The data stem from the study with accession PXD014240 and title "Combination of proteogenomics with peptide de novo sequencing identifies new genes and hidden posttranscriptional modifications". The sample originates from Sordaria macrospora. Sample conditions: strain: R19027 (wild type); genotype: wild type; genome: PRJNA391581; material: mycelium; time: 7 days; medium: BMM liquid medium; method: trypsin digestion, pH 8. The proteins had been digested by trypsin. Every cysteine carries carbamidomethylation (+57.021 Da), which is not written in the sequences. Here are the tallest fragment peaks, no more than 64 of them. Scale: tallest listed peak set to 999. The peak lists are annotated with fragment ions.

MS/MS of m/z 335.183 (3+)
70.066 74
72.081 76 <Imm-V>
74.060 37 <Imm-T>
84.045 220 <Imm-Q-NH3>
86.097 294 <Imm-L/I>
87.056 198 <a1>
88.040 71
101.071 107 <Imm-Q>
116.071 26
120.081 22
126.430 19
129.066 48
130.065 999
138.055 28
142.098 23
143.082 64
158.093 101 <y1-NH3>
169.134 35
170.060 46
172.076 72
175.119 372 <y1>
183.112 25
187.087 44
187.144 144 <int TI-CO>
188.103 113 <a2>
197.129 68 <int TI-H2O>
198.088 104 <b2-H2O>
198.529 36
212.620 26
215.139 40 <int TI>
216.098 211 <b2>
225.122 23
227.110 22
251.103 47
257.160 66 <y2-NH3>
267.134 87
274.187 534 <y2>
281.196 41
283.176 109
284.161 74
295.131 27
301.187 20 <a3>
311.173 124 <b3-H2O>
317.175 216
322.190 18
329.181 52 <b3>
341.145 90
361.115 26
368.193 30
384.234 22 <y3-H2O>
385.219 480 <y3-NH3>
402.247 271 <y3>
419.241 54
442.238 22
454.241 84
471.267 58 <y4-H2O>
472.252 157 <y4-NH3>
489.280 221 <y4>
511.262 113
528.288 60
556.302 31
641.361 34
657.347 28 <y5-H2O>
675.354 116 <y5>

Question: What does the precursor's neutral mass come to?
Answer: 1002.527 Da = 3 × (m/z − 1.00728).

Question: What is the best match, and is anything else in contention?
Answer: NTIWSQVR (prob. 99%)

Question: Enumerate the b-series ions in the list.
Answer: b2 and b3.

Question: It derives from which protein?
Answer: Fruit body lectin homologue (tap1, Q50IV4), residues 29 to 36.

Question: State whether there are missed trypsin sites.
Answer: No missed sites.

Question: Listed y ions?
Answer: y1, y2, y3, y4 and y5.